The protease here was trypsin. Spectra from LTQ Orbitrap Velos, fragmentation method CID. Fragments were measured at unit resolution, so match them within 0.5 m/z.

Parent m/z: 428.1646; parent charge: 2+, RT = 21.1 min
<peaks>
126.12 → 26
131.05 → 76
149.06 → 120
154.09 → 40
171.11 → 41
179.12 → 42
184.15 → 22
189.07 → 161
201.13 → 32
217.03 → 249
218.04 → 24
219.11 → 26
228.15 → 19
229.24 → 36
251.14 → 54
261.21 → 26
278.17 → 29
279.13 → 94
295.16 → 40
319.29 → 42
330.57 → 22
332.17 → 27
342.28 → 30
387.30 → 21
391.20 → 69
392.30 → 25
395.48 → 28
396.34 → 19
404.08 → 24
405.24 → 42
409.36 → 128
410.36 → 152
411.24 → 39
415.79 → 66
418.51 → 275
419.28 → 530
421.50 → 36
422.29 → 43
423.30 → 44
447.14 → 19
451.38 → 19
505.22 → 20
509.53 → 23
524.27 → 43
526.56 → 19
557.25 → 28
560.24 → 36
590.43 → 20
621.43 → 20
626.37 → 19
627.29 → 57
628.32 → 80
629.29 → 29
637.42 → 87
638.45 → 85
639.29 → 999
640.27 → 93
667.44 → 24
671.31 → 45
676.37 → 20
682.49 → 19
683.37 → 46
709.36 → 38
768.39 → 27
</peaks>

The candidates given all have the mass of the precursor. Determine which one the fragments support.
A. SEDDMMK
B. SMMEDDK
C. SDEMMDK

A, namely SEDDMMK.

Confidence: very strong, 99%
Peak assignments: 639.29 y5 | 419.28 prec-H2O^2+ | 217.03 b2 | 189.07 a2 | 409.36 y3 | 640.27 y5 isotope | 391.20 y3-H2O | 524.27 y4 | 709.36 b6 | 560.24 b5-H2O | 278.17 y2 | 332.17 b3 | 768.39 y6 | 261.21 y2-NH3 | 447.14 b4